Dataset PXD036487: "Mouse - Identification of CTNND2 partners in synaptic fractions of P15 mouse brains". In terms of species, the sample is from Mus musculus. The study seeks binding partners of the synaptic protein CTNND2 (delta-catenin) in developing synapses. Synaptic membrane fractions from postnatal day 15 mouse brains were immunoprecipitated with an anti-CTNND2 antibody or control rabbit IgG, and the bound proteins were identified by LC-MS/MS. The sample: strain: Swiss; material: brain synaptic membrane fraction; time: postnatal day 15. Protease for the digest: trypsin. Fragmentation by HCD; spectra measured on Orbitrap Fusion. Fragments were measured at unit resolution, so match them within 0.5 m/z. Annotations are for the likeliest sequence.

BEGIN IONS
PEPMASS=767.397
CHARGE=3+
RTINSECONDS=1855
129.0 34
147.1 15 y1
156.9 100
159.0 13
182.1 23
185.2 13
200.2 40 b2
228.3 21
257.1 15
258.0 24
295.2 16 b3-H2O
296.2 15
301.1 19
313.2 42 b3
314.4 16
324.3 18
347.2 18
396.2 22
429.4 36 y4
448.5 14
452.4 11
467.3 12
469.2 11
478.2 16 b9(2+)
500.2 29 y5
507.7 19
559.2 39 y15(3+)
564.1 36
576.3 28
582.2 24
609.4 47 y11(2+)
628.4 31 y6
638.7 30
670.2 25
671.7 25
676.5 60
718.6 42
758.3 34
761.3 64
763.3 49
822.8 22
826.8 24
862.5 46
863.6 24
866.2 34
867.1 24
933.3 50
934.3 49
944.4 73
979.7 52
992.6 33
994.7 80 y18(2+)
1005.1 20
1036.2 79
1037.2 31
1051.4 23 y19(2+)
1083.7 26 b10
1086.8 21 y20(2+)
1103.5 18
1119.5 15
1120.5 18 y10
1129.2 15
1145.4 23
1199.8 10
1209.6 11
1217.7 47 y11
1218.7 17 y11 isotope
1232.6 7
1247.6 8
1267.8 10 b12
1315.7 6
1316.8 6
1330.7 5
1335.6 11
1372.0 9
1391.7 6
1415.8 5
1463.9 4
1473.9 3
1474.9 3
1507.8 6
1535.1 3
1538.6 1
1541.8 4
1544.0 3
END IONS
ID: KALPESAEEQPSLYEKAPQGK
Confidence in the match: high
Protein match: Novel acetylcholine receptor chaperone (Tmem35a, Q9D328); Position in protein: 143-163; Order not fixed by the main ion series: P4-S6, A7-E9, L13-E15, P18-G20